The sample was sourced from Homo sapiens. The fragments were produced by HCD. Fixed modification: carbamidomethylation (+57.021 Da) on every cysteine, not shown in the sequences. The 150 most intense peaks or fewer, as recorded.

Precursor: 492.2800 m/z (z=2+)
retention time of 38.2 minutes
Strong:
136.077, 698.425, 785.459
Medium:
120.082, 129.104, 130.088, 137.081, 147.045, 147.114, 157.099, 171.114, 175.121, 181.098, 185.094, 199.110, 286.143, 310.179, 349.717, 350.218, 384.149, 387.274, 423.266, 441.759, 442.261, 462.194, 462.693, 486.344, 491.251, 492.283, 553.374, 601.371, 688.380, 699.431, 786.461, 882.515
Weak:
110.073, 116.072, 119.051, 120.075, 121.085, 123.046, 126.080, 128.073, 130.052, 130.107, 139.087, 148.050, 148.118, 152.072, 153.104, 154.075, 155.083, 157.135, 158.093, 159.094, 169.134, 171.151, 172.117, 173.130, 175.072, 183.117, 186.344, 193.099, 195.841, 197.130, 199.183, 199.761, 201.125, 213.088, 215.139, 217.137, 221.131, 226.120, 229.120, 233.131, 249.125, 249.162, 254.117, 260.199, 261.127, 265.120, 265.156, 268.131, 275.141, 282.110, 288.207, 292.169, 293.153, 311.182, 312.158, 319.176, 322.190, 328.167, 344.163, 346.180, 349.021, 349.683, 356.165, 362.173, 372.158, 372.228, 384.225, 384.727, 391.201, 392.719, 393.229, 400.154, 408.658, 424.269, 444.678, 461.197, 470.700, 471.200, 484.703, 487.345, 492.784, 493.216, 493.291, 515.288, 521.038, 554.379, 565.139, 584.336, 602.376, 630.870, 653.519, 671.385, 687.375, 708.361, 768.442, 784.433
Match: TPSPDVVLR 90%
Formula: C43H74N12O14
Calculated monoisotopic mass: 982.5447 Da
Precursor error: +0.7 ppm
Cleavages seen: 8 of 8
Protein match: LIM and calponin homology domains-containing protein 1 (LIMCH1, Q9UPQ0)
Position in protein: 215-223
Species: Homo sapiens
Peak assignments: y1+ = 175.121, y2+ = 288.207, y3+ = 387.274, y4+ = 486.344, y5+ = 601.371, y6+ = 698.425, y6++ = 349.717, y7+ = 785.459, y7++ = 393.229, y8+ = 882.515, y8++ = 441.759, b2+ = 199.110, b3+ = 286.143, y1-NH3+ = 158.093, y5-NH3+ = 584.336, y7-NH3+ = 768.442, y7-H2O++ = 384.225, b2-H2O+ = 181.098, b3-H2O+ = 268.131, a2+ = 171.114, prec++ = 492.283, PS-CO internal = 157.099, PS internal = 185.094, PD internal = 213.088, PDV internal = 312.158, a2+ M+1 = 172.117, y6++ M+1 = 350.218, y8++ M+1 = 442.261, y4+ M+1 = 487.345, prec++ M+1 = 492.784, prec++ M+2 = 493.291, y5+ M+1 = 602.376, y6+ M+1 = 699.431, y7+ M+1 = 786.461